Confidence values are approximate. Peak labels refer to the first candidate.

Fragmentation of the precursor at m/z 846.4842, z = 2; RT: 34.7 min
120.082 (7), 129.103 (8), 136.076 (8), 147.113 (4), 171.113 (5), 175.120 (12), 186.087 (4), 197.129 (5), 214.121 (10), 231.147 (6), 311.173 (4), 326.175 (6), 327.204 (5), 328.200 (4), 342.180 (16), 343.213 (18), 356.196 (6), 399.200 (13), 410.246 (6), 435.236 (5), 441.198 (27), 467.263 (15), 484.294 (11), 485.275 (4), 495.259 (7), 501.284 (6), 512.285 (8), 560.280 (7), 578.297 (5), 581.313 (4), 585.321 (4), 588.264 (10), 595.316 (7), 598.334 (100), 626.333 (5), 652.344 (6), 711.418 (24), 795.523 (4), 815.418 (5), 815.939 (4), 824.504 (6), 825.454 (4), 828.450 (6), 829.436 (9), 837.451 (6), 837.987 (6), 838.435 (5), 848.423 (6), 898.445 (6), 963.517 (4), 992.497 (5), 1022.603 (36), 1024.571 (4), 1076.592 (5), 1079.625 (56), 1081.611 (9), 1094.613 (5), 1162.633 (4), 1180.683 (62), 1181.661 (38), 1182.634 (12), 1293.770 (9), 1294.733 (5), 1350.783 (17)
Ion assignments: y1 +R 175.120 | y3 +PA 343.213 | y5 +GT 501.284 | y6 +P 598.334 | y7 +L 711.418 | y8 +L 824.504 | y10 +PT 1022.603 | y11 +G 1079.625 | y12 +T 1180.683 | y13 +L 1293.770 | y14 +G 1350.783 | b2 +K[+27.9949]G 214.121 | b3 +Q 342.180 | b4 +G 399.200 | b5 +L 512.285 | y6-NH3 581.313 | b5-NH3 495.259 | b6-H2O 595.316 | b7-H2O 652.344 | a1 129.103 | a5 484.294 | internal-GL 171.113 | internal-GQ 186.087 | internal-GQGL 356.196
Peptide call: K[+27.9949]GQGLTGPTLLPGTPAR, 80%; else [+27.9949]-KGQGLTGPTLLPGTPAR, 5%
Positional isomers that this scan does not fully resolve.

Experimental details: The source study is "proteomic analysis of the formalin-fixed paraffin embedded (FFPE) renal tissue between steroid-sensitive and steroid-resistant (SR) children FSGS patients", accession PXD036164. This one is from Homo sapiens. Conditions of this sample: material: kidney biopsy, formalin-fixed paraffin-embedded; clinical group: focal segmental glomerulosclerosis (children). enzyme=trypsin. Mass spectrometer: Q Exactive HF. Fragmentation method: HCD.